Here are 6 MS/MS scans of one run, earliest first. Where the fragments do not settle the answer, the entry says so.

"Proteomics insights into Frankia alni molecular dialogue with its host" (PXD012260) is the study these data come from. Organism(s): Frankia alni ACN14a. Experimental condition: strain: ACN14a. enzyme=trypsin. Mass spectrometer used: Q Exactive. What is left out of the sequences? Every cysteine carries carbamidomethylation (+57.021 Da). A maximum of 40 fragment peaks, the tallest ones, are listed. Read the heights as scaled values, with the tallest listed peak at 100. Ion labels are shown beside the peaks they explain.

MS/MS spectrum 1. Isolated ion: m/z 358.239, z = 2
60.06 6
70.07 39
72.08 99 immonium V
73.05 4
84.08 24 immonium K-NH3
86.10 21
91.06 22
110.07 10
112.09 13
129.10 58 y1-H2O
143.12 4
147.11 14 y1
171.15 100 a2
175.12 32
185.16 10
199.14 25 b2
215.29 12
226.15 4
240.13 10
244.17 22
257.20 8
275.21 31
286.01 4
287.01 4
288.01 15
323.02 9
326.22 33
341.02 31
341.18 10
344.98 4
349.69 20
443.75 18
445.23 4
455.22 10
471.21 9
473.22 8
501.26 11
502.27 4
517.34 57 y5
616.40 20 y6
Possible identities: {"VVVVTAK": "40%"}

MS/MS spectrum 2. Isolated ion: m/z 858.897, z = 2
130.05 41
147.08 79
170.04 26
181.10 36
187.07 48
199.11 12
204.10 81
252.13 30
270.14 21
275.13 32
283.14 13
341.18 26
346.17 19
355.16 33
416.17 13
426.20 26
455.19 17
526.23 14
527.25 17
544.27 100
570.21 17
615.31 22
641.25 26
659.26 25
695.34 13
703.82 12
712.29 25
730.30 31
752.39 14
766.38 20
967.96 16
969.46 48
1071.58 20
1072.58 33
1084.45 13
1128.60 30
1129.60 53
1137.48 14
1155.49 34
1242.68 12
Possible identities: unassigned

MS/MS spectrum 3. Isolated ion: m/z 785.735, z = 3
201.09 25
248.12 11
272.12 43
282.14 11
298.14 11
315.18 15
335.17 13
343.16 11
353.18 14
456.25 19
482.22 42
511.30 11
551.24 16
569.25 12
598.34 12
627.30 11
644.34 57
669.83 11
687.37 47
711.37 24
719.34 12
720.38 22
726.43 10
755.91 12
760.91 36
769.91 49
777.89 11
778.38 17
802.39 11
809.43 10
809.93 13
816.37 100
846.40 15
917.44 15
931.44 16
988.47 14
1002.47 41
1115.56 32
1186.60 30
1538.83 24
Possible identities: none found

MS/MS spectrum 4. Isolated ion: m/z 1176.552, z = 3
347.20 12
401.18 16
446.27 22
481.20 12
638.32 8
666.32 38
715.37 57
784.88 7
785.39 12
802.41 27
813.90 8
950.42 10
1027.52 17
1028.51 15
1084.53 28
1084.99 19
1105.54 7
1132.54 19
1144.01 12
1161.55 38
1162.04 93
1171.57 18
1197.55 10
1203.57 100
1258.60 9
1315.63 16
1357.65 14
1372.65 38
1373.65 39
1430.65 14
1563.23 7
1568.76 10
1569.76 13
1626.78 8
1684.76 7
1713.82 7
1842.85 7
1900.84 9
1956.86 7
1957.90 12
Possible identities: unknown

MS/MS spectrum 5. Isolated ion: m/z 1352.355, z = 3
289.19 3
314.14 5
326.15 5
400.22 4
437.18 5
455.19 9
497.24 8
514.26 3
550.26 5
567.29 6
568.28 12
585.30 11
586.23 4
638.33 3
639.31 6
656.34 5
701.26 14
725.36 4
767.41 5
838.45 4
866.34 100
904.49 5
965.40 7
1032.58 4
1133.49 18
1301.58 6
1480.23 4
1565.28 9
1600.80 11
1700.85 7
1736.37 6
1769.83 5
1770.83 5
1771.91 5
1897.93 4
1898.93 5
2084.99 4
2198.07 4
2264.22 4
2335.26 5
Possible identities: not identified

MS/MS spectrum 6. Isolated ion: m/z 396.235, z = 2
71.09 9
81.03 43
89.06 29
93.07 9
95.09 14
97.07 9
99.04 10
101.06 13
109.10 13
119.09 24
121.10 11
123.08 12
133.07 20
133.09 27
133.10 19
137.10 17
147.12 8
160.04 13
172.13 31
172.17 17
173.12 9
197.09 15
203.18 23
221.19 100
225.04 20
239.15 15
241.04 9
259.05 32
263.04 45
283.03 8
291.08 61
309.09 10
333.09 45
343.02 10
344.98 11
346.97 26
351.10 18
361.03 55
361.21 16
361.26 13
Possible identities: no peptide assigned